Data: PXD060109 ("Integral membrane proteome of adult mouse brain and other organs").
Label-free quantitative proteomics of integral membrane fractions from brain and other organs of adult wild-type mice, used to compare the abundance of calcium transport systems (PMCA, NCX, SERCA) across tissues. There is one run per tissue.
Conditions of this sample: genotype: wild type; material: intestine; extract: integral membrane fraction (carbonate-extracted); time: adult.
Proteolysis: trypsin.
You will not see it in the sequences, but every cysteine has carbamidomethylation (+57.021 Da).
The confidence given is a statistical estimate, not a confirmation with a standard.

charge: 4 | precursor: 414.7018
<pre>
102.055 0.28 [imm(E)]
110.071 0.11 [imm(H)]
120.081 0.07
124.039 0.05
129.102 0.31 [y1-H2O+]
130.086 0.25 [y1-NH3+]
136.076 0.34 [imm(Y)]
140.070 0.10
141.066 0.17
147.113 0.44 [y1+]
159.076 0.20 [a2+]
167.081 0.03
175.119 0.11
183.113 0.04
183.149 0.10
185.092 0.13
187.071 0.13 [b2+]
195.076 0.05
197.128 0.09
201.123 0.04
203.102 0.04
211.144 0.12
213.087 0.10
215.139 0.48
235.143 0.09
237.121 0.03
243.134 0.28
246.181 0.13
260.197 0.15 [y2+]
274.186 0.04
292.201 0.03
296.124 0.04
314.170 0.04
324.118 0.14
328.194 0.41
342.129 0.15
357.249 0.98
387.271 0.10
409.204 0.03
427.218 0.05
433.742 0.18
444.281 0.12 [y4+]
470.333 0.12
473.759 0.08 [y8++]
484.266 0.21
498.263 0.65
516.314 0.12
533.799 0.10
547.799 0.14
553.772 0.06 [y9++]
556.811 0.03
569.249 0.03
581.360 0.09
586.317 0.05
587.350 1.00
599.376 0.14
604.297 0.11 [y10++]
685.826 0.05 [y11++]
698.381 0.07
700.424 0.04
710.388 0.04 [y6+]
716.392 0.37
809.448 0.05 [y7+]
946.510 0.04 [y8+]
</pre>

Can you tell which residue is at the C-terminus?
It is lysine (K).

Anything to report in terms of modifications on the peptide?
Nope.

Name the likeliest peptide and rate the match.
  GEVYTCHVEHPSLK	99%
Looks chimeric with: ETEIPLK [z=2] - 357.25 -> y3+; 470.33 -> y4+; 599.38 -> y5+; 700.42 -> y6+